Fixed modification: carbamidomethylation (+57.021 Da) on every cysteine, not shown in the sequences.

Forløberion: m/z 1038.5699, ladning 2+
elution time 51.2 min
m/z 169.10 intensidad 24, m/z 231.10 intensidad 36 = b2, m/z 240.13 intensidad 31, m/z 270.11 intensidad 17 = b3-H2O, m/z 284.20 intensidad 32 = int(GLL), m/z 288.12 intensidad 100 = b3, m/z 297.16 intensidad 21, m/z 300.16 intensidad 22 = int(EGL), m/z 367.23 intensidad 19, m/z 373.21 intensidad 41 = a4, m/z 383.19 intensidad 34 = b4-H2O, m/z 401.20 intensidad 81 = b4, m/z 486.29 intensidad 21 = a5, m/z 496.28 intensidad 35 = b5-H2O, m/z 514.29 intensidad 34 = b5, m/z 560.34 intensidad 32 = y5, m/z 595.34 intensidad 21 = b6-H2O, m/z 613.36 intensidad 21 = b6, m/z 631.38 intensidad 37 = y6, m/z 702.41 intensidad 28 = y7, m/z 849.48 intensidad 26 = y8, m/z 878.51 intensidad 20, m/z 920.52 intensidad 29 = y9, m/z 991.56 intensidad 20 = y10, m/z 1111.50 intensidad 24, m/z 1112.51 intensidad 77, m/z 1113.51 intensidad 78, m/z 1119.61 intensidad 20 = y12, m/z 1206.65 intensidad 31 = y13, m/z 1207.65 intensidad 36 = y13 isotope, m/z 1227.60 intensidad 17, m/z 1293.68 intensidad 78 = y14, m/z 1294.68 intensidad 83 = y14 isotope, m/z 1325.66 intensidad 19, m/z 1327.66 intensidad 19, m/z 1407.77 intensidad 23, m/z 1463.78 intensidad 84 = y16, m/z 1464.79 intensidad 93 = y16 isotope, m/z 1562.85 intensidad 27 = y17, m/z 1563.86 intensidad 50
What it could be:
1. TEGLLVGISSGAAAFAATQIAK (prob. 0.99)
Molecular formula: C92H154N24O30
Mass error: -0.5 ppm
Matched intensity: 73%
Source protein: Cysteine synthase (Cthe_1840, A3DGI2)
Location: 261-282
Organism: Acetivibrio thermocellus
Precursor neutral mass: 2075.125 Da

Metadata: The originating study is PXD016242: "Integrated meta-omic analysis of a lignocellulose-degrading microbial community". Sample conditions: organism: SEM1b microbial consortium (Ruminiclostridium thermocellum, Coprothermobacter proteolyticus, Methanothermobacter thermautotrophicus and others); material: cells from culture; medium: spruce cellulose medium; time: 13 h. Proteins were proteolysed with trypsin. The measurements used Q Exactive as the mass spectrometer and HCD for fragmentation.